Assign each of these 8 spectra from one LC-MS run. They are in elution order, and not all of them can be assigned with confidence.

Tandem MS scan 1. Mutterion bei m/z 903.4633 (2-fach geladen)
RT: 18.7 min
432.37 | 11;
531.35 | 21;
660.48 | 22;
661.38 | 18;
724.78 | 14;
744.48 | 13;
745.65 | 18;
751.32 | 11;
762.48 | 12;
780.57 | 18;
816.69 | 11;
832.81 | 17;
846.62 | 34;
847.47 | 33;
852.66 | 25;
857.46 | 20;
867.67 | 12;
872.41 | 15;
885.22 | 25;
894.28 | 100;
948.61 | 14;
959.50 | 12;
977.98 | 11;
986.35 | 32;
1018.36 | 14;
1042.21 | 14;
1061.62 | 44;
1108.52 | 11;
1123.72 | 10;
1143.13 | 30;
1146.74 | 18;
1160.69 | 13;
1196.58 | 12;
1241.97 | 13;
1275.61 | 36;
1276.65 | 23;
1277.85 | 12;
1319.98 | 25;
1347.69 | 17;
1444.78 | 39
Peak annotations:
432.37	y4
531.35	y5
660.48	y6
744.48	b7
846.62	y7
894.28	prec-H2O^2+
959.50	b9
1061.62	y9
1160.69	y10
1275.61	y11
1276.65	y11 isotope
1444.78	b13
First choice: VFIVADVNTWEVAGER isolated at M+1
Match confidence: 0.99
Formula: C82H125N21O25
Precursor neutral mass: 1804.912 Da (M+1 peak)

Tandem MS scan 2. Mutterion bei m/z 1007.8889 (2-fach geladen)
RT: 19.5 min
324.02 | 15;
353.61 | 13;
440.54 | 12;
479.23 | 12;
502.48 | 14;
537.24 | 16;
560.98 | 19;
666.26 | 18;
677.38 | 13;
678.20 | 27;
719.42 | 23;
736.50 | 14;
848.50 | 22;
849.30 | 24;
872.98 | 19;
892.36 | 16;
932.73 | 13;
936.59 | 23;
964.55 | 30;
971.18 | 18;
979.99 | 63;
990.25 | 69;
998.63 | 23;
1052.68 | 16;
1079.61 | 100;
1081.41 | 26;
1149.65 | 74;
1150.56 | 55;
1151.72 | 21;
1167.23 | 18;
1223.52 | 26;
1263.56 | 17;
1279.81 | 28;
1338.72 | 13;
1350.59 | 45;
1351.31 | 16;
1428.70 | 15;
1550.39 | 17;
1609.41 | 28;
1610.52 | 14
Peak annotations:
479.23	b4
677.38	y7
736.50	b7
849.30	y9
936.59	b9
964.55	y10
1079.61	y11
1150.56	y12
1151.72	y12 isotope
1223.52	b12
1279.81	y13
1338.72	b13
1350.59	y14
First choice: YADEGEAEADDGN[+0.9840]SGSQGNK
Match confidence: 0.60
Alternative assignments: YADEGEAEADDGNSGSQGN[+0.9840]K (0.15); YADEGEAEADDGNSGSQ[+0.9840]GNK (0.05)
The doubt is over which residue is modified.
Source protein: Uncharacterized protein (B2M23_10330, A0AAC9QUH6)
Species: Eubacterium limosum
Precursor neutral mass: 2013.763 Da

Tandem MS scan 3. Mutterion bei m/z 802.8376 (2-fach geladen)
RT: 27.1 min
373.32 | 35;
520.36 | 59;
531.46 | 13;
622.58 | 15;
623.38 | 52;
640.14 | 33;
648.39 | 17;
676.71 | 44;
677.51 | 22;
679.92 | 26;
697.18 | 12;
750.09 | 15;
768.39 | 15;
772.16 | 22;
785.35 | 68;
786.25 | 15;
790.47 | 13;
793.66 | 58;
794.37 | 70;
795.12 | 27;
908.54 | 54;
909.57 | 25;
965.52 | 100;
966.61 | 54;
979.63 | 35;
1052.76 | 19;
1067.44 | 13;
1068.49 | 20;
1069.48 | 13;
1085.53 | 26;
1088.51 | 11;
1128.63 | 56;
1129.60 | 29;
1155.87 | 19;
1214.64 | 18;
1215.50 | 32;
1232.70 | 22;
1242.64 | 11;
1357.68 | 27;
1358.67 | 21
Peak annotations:
373.32	y3
520.36	y4
640.14	b5
648.39	y5
697.18	b6
793.66	prec-H2O^2+
908.54	y7
909.57	y7 isotope
965.52	y8
966.61	y8 isotope
1067.44	b9-H2O
1068.49	b9-NH3
1069.48	b9-NH3 isotope
1085.53	b9
1128.63	y9
1129.60	y9 isotope
1214.64	b10-H2O
1215.50	b10-NH3
1242.64	y10
1357.68	y11
1358.67	y11 isotope
First choice: C[+57.0215]SN[+0.9840]NYGPYQFPEK
Match confidence: 0.95
Alternative assignments: C[+57.0215]SNN[+0.9840]YGPYQFPEK (0.05)
The doubt is over which residue is modified.
Formula: C71H97N17O24S
Precursor neutral mass: 1603.661 Da

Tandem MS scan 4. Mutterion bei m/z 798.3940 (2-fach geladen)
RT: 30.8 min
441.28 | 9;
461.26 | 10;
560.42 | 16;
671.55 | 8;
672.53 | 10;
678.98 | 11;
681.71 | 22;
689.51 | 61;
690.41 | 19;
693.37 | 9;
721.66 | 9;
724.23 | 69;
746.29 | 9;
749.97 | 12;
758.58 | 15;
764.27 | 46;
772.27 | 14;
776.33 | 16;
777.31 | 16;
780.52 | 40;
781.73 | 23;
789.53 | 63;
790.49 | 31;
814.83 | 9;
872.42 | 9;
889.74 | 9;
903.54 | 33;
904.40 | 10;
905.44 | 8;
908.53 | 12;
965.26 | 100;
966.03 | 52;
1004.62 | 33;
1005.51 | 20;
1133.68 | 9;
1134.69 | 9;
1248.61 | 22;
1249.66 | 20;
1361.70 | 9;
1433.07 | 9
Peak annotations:
560.42	y5
672.53	y12-H2O^2+ or y6-NH3
681.71	y12^2+
689.51	y6
690.41	y6 isotope
693.37	b6
776.33	b7-H2O
789.53	prec-H2O^2+
903.54	y8
904.40	y8 isotope
1004.62	y9
1005.51	y9 isotope
1133.68	y10
1248.61	y11 or b11-NH3
1361.70	y12
First choice: FSIDETTIENN[+0.9840]ALK
Match confidence: 0.55
Alternative assignments: FSIDETTIEN[+0.9840]NALK (0.40)
The doubt is over which residue is modified.
Source protein: Uncharacterized protein (B2M23_17895, A0AAC9W4M0)
Species: Eubacterium limosum
Precursor neutral mass: 1594.773 Da

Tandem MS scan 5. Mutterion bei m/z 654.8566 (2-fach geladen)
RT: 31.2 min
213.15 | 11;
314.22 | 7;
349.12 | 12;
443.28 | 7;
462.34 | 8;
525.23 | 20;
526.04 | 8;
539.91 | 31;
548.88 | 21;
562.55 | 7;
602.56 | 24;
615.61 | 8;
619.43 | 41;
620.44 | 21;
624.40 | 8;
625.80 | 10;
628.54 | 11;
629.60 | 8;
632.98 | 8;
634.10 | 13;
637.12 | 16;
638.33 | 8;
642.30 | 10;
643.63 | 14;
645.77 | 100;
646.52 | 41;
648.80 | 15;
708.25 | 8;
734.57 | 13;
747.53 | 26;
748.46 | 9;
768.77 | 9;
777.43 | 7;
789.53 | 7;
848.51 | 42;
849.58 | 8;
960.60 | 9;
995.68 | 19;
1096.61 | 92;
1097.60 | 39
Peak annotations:
213.15	b2
314.22	b3
349.12	y3
443.28	b4-H2O
462.34	y4
539.91	y10-H2O^2+
548.88	y10^2+
562.55	b5
645.77	prec-H2O^2+
734.57	b7
747.53	y7
748.46	y7 isotope
848.51	y8
849.58	y8 isotope
960.60	b9
995.68	y9
1096.61	y10
1097.60	y10 isotope
First choice: IVTFTN[+0.9840]GLLSDK
Match confidence: 0.85
Formula: C59H97N13O20
Precursor neutral mass: 1307.699 Da

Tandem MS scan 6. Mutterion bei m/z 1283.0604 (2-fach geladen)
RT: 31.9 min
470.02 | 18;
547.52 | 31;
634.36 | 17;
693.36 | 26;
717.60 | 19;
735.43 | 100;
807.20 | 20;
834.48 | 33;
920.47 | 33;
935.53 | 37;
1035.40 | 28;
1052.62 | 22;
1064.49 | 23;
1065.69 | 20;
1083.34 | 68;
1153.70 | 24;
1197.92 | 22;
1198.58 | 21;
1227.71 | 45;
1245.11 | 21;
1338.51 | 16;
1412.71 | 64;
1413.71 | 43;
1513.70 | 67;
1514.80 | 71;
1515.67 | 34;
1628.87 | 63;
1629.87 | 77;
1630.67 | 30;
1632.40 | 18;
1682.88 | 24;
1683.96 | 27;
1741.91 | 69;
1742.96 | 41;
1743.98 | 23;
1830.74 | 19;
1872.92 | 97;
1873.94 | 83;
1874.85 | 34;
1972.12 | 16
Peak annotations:
547.52	y5
634.36	y6
693.36	b6
735.43	y7
807.20	b7-NH3
834.48	y8
920.47	b8-NH3
935.53	y9
1035.40	b9-NH3
1052.62	b9
1064.49	y10
1153.70	b10
1197.92	y21^2+
1227.71	y11
1338.51	b12
1412.71	y13
1413.71	y13 isotope
1513.70	y14
1514.80	y14 isotope
1628.87	y15
1629.87	y15 isotope
1741.91	y16
1742.96	y16 isotope
1830.74	b16
1872.92	y17
1873.94	y17 isotope
1972.12	y18
First choice: GNC[+57.0215]DFVMLDTGQYETVTSN[+0.9840]DAVK
Match confidence: 0.90
Formula: C107H165N27O42S2
Precursor neutral mass: 2564.106 Da

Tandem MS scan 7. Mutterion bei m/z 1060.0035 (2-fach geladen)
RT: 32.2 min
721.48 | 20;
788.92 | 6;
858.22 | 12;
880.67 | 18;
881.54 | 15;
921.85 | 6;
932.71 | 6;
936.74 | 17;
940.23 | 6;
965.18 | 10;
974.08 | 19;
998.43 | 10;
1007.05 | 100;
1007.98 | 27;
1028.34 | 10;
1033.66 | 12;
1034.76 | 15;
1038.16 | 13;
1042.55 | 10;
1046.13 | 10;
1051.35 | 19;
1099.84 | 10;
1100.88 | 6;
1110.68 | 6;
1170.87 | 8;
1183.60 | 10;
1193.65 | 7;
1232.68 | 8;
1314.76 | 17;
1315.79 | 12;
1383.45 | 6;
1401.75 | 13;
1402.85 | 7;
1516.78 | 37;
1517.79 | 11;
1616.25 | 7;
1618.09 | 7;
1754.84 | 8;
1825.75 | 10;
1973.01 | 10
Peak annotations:
721.48	y7
936.74	y9
965.18	y19-H2O^2+
974.08	y19^2+
1051.35	prec-H2O^2+
1183.60	b12
1314.76	y13
1315.79	y13 isotope
1401.75	y14
1402.85	y14 isotope
1516.78	y15
1517.79	y15 isotope
1754.84	b18
1973.01	b20
First choice: TAAM[+15.9949]LVN[+0.9840]SGSAYSQGLADAFK
Match confidence: 0.98
Formula: C91H143N23O33S
Precursor neutral mass: 2117.992 Da

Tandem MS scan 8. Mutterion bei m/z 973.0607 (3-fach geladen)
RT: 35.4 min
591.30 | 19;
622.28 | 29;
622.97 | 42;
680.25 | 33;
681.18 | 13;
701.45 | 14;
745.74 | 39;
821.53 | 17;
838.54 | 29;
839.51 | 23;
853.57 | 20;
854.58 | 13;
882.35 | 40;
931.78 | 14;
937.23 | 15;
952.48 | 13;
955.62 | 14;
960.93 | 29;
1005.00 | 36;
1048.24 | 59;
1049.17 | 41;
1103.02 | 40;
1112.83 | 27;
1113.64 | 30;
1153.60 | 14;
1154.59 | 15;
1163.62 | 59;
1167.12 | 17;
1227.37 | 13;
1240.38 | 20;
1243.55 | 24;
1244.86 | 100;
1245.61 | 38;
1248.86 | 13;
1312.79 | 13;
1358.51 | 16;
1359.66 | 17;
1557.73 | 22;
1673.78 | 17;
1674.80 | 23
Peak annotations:
591.30	b5
622.28	y10^2+
680.25	y11^2+
745.74	y12^2+
821.53	b7
838.54	y13^2+
1048.24	y18^2+
1112.83	y19^2+
1153.60	b11
1240.38	b12
1243.55	y10
1244.86	y21^2+
1358.51	y11
1359.66	y11 isotope
1557.73	b14
First choice: GEQIYTESGGMSWMDPC[+57.0215]FDMETSTR isolated at M+2
Match confidence: 0.90
Formula: C121H179N31O45S4
Precursor neutral mass: 2916.160 Da (M+2 peak)

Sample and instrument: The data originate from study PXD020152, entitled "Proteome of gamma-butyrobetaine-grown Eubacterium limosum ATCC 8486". The sample material stems from Eubacterium limosum. Sample conditions: strain: ATCC 8486; genome: CP019962.1; material: cells; treatment: gamma-butyrobetaine as growth substrate; dose: 50 mM; medium: defined anaerobic low salt medium. Proteolytic enzyme: trypsin. Data acquired on Orbitrap Fusion. Fragment masses are of low resolution, good to about 0.5 m/z.